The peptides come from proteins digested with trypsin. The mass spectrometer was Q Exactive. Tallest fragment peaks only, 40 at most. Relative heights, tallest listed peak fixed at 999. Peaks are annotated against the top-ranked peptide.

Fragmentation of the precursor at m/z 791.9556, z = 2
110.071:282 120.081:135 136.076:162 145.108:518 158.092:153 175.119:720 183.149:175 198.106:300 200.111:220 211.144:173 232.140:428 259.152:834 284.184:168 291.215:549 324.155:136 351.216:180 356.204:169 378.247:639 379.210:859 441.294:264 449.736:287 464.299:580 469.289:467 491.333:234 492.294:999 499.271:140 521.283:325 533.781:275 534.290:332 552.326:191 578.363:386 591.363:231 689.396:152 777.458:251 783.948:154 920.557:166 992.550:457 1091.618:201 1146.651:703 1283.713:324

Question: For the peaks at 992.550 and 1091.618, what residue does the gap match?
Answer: The peaks are 99.068 apart, matching valine (V) with residue mass 99.068.

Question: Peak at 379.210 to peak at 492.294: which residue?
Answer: A residue mass of 113.084, that of leucine or isoleucine (L/I), matches the observed gap of 113.084.

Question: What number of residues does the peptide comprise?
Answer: Residue count: 13.

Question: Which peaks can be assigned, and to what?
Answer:
ion	m/z
b(3)	492.294
b(2)	379.210
y(2)	378.247
a(3)	464.299
y(1)	291.215
cleaved tag	145.108
y(9)	992.550
b(1)	232.140
y(4)	578.363
y(6)	777.458
y(3)	491.333
b(4)	591.363
y(10)	1091.618
a(2)	351.216
y(5)-17	689.396
imm(F)	120.081

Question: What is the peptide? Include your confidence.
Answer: (itraq4)-SFLVGSAAQSLSK(itraq4) 99%

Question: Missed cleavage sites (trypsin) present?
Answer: Zero.